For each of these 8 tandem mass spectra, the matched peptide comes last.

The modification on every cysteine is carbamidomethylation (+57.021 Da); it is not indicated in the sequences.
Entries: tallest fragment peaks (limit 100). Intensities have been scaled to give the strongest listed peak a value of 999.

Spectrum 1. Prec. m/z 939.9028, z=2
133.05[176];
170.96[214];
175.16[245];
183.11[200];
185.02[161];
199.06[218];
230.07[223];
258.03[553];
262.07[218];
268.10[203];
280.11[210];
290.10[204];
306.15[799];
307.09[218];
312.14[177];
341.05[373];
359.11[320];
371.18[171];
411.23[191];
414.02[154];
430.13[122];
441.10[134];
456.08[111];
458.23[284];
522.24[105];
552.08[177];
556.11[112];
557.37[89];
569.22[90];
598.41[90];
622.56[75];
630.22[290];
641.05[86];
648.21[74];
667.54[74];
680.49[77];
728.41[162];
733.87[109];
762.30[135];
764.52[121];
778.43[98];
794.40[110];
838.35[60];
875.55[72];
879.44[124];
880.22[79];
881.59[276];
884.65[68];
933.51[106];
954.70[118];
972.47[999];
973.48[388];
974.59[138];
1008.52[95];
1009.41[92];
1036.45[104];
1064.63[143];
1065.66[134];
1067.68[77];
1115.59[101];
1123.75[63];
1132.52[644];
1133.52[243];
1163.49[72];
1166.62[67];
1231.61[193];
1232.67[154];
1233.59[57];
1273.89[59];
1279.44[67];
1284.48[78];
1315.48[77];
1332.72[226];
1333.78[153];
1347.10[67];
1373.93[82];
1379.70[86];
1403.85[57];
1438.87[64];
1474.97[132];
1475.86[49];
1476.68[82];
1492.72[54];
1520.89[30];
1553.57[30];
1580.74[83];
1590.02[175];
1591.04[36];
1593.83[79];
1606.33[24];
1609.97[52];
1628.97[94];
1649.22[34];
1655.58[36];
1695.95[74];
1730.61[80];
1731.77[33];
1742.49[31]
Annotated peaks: 972.47 [y9+] | 306.15 [y2+] | 1132.52 [y10+] | 973.48 [y9+ isotope] | 359.11 [a3+] | 630.22 [b5-H2O+] | 175.16 [y1+] | 1133.52 [y10+ isotope] | 1332.72 [y12+] | 262.07 [a2+] | 290.10 [b2+] | 1231.61 [y11+] | 133.05 [a1+] | 1232.67 [y11+ isotope] | 1333.78 [y12+ isotope] | 762.30 [y7+] | 1284.48 [b11-H2O+] | 648.21 [b5+] | 875.55 [y8+] | 1492.72 [y13+]
Shortlist:
1. CEPCTVCPLGQGVDMR - 99%
Calculated mass: 1877.7892 Da
Mass error: +1.0 ppm
Neutral mass: 1877.791 Da
Stretches of unproven order: C1-E2, G10-D14

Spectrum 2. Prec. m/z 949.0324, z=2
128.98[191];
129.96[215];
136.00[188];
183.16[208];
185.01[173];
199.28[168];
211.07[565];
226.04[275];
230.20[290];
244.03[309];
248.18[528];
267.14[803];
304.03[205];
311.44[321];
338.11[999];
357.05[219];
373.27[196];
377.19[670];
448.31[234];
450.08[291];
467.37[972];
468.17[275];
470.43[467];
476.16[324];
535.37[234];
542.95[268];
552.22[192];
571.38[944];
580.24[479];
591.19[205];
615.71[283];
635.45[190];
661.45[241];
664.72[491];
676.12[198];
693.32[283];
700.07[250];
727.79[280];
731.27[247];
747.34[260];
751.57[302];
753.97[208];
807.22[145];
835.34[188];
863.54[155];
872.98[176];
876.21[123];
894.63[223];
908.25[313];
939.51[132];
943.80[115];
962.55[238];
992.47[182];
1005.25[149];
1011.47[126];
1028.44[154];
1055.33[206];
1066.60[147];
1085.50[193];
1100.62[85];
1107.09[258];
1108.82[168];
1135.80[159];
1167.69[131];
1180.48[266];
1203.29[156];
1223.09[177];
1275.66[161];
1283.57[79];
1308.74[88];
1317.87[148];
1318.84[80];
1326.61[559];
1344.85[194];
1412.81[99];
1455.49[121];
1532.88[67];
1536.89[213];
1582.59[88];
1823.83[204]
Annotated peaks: 338.11 [b3+] | 571.38 [y5+] | 1326.61 [b11+] | 248.18 [y2+] | 580.24 [b5+] | 693.32 [b6+] | 129.96 [y1-NH3+] | 1536.89 [b13+] | 183.16 [b2-H2O+] | 552.22 [a5+] | 128.98 [y1-H2O+] | 1412.81 [y12-H2O+]
Shortlist:
1. TVHEILWGFKDPLLTK - 99%
Calculated mass: 1896.0509 Da
Mass error: -0.4 ppm
Neutral mass: 1896.050 Da
Stretches of unproven order: T1-H3, E4-I5, W7-D11, P12-L13, T15-K16

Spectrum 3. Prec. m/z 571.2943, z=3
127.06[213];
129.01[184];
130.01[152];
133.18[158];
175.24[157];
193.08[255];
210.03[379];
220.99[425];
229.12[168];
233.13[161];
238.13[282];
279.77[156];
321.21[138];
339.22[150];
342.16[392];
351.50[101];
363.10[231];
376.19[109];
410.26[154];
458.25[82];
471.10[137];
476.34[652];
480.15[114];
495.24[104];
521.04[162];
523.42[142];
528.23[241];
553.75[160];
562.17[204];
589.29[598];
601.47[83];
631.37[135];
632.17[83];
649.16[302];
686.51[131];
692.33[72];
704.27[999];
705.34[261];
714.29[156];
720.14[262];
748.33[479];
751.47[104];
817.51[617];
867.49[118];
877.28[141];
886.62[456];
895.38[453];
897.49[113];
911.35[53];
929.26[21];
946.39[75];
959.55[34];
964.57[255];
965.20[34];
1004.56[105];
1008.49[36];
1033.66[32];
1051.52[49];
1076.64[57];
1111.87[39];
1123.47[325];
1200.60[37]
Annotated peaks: 704.27 [y6+] | 476.34 [y4+] | 817.51 [y7+] | 589.29 [y5+] | 748.33 [b7+] | 895.38 [b8+] | 1123.47 [b10+] | 649.16 [b6+] | 705.34 [y6+ isotope] | 964.57 [y8+] | 363.10 [y3+] | 562.17 [b5+ or b10++] | 175.24 [y1+] | 523.42 [y9-H2O++] | 877.28 [b8-H2O+] | 458.25 [y4-H2O+] | 946.39 [y8-H2O+] | 1008.49 [b9+]
Shortlist:
1. KGTDCSVFIDILTSR - 99%
Calculated mass: 1710.8611 Da
Mass error: -0.0 ppm
Neutral mass: 1710.861 Da
Stretches of unproven order: K1-S6, T13-S14

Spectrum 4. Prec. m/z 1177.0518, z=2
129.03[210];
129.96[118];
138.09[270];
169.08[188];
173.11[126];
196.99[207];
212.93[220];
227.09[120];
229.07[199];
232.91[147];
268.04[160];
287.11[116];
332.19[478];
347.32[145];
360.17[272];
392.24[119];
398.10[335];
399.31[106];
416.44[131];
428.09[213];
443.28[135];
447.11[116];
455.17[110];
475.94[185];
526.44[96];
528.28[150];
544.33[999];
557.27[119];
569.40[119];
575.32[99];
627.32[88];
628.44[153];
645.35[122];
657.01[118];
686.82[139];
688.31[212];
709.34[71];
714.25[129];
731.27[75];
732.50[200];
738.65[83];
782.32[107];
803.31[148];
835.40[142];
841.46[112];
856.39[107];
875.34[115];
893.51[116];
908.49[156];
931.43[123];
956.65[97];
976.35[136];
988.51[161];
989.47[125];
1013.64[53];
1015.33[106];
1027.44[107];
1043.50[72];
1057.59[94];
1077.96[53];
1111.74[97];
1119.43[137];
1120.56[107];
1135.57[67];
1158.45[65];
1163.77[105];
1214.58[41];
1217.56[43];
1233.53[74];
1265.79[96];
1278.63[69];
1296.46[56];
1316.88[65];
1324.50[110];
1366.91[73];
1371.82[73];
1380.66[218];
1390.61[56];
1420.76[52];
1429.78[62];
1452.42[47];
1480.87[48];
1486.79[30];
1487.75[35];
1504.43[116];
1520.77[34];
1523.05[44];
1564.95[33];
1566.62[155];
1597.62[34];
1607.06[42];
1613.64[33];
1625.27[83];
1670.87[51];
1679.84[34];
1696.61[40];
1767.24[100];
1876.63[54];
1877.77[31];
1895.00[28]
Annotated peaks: 544.33 [y5+] | 332.19 [y3+] | 1380.66 [y13+] | 129.03 [y1-H2O+] | 196.99 [b2+] | 732.50 [y7+] | 169.08 [a2+] | 988.51 [y10+] | 1566.62 [y15+] | 528.28 [b5-H2O+] | 803.31 [y8+] | 1119.43 [y11+] | 989.47 [y10+ isotope] | 931.43 [y9+] | 645.35 [y6+] | 447.11 [y4+] | 856.39 [b8-H2O+] | 956.65 [b9-NH3+] | 627.32 [y6-H2O+] | 1233.53 [y12+] | 1013.64 [y19++] | 1217.56 [b11-NH3+] | 1679.84 [y16+] | 1895.00 [y18+]
Shortlist:
1. VPMMSQLSVFNMGQASTPDGQK - 99%
Calculated mass: 2352.0912 Da
Mass error: -0.9 ppm
Neutral mass: 2352.089 Da
Stretches of unproven order: V1-P2, S5-Q6, S8-V9, G20-K22

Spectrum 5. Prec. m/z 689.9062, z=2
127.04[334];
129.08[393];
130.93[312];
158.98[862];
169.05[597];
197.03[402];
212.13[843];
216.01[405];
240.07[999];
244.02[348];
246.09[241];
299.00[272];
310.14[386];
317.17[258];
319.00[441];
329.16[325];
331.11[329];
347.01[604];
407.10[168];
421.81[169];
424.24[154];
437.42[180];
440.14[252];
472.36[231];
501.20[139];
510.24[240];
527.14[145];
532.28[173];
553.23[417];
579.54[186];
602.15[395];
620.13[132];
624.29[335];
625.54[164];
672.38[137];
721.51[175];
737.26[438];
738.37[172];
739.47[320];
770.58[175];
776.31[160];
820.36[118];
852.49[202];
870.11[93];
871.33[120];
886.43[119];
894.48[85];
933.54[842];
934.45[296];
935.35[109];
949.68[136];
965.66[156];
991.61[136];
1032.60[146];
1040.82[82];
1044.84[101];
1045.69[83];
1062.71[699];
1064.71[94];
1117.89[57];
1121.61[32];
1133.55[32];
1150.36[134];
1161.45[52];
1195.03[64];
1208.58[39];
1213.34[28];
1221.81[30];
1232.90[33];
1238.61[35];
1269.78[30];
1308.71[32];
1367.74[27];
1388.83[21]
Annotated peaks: 158.98 [b2+] | 212.13 [b3-H2O+] | 1062.71 [y9+] | 129.08 [y1-H2O+] | 739.47 [y6+] | 317.17 [b4+] | 852.49 [y7+] | 721.51 [y6-H2O+] | 965.66 [y8+] | 991.61 [b10+] | 1232.90 [b12+]
Shortlist:
1. ASASPLLHTLLQK - 99%
Calculated mass: 1377.7980 Da
Mass error: -0.1 ppm
Neutral mass: 1377.798 Da
Stretches of unproven order: A1-S2, A3-S4, H8-L10, L11-Q12

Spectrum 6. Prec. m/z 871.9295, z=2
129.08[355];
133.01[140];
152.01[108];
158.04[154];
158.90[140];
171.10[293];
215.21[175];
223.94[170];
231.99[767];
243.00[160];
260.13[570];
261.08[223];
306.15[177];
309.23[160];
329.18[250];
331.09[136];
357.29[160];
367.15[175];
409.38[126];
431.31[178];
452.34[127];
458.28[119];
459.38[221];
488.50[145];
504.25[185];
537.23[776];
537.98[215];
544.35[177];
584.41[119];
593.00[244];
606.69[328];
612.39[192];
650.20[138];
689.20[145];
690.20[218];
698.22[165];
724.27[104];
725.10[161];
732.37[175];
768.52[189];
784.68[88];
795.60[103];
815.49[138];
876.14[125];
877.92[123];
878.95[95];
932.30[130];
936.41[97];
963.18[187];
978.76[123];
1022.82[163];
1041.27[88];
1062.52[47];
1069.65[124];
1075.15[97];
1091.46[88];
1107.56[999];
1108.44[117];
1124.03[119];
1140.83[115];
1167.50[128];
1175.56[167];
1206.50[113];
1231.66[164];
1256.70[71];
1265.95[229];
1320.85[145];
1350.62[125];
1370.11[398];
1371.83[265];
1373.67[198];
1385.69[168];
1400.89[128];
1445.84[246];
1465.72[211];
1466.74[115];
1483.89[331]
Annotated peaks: 1107.56 [y10+] | 537.23 [b4+ or y5+] | 231.99 [y2+ or a2+] | 260.13 [b2+] | 1483.89 [y13+] | 1465.72 [y13-H2O+] | 215.21 [y2-NH3+] | 357.29 [b3-NH3+ or y4-NH3+] | 158.04 [y1-NH3+] | 133.01 [a1+] | 650.20 [y6+] | 978.76 [y9+] | 1108.44 [y10+ isotope] | 1466.74 [y13-H2O+ isotope] | 1206.50 [b10+ or y11+]
Shortlist:
1. CVNYVENTLIYAAGR - 98%
Calculated mass: 1741.8458 Da
Mass error: -0.8 ppm
Neutral mass: 1741.844 Da
Stretches of unproven order: C1-V2, N3-V5, N7-L9, I10-R15

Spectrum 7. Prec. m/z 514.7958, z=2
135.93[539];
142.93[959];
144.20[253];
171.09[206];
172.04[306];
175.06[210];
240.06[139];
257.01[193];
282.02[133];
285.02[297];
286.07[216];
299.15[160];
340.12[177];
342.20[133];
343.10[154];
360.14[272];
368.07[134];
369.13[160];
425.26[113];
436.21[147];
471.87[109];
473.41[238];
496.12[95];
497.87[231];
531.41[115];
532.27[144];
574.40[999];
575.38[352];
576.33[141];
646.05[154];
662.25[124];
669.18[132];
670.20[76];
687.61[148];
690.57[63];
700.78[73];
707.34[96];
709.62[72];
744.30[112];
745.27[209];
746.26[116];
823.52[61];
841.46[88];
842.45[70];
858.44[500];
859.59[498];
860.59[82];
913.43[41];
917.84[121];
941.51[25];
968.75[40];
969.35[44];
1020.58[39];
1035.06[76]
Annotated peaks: 574.40 [y6+] | 142.93 [a2+] | 858.44 [y9+] | 575.38 [y6+ isotope] | 285.02 [b3+] | 360.14 [y4+] | 473.41 [y5+] | 175.06 [y1+] | 171.09 [b2+] | 257.01 [a3+] | 343.10 [y4-NH3+] | 687.61 [y7+] | 342.20 [b4+] | 744.30 [y8+] | 841.46 [y9-NH3+]
Shortlist:
1. AVNGLTLAGGR - 99%
Calculated mass: 1027.5774 Da
Mass error: -0.4 ppm
Neutral mass: 1027.577 Da
Stretches of unproven order: A1-V2, A8-G10

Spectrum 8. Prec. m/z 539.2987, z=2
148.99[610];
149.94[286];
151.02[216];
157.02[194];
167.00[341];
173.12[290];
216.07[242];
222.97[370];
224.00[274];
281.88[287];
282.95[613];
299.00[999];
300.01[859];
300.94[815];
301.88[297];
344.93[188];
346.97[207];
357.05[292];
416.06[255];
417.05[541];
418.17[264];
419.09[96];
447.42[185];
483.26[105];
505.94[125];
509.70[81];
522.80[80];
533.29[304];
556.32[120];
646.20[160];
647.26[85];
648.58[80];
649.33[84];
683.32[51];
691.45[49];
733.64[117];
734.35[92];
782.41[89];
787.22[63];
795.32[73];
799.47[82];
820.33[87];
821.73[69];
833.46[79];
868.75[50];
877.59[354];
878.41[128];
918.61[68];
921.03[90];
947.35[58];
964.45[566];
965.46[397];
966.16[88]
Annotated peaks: 964.45 [y10+] | 965.46 [y10+ isotope] | 877.59 [y9+] | 533.29 [y5+] | 173.12 [a2+] | 157.02 [y1-H2O+] | 344.93 [b4+ or y3+] | 646.20 [y6+] | 878.41 [y9+ isotope] | 820.33 [y8+] | 647.26 [y6+ isotope] | 947.35 [y10-NH3+]
Shortlist:
1. ISGSSLSTGLR - 90%
Calculated mass: 1076.5826 Da
Mass error: +0.2 ppm
Neutral mass: 1076.583 Da
Stretches of unproven order: S7-R11

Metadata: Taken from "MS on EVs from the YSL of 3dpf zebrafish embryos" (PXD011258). The sample is from Danio rerio. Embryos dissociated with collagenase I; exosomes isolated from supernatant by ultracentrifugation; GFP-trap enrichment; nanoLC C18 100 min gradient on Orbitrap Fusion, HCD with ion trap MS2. Proteins were subjected to digestion with trypsin. Fragment spectra were generated by HCD and measured on LTQ Orbitrap. Fragments were measured at unit resolution, so match them within 0.5 m/z.